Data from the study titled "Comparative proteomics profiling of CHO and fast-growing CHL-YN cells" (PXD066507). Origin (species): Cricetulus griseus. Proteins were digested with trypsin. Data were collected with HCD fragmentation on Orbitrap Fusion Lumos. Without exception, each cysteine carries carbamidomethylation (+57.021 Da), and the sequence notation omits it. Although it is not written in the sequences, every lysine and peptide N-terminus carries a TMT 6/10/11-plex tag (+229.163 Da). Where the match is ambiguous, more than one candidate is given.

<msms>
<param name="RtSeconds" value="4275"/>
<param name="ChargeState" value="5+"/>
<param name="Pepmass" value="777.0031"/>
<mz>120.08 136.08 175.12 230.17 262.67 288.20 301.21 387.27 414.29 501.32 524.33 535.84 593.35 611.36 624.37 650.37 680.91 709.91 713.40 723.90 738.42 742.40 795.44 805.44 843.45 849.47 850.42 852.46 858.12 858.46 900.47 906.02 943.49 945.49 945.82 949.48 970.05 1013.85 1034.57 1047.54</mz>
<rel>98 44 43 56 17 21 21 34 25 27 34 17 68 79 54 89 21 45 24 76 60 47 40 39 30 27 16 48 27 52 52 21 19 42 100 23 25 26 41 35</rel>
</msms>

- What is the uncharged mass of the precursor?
  Result 3879.979 Da; calc: (m/z − 1.00728) × 5.

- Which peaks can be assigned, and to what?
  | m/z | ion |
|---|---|
| 120.08 | immonium F |
| 136.08 | immonium Y |
| 175.12 | y1 |
| 230.17 | whole tag |
| 262.67 | y4++ |
| 288.20 | y2 |
| 301.21 | b1 |
| 387.27 | y3 |
| 414.29 | b2 |
| 501.32 | b3 |
| 524.33 | y4 |
| 535.84 | b6++ |
| 593.35 | b7++ |
| 611.36 | y5 |
| 650.37 | b8++ |
| 713.40 | b5 |
| 723.90 | b9++ |
| 742.40 | y6 |
| 805.44 | b10++ |
| 843.45 | y7 |
| 858.12 | b16+++ |
| 858.46 | b16+++ isotope |
| 900.47 | y8 |
| 943.49 | b12++ |
| 945.49 | b18+++ |
| 945.82 | b18+++ isotope |
| 1047.54 | y9 |

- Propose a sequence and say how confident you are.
  AISPDKDNFYFEVKDDFDFGTMSHVIR - very strong

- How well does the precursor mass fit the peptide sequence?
  The m/z should be 777.0023 in theory, so the error is +1.0 ppm.

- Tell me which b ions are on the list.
  b1, b2, b3, b5, b6, b7, b8, b9, b10, b12, b16 and b18.

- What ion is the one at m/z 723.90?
  m/z 723.90 is due to b9++, that is, the first 9 residues (AISPDKDNF), charge 2+.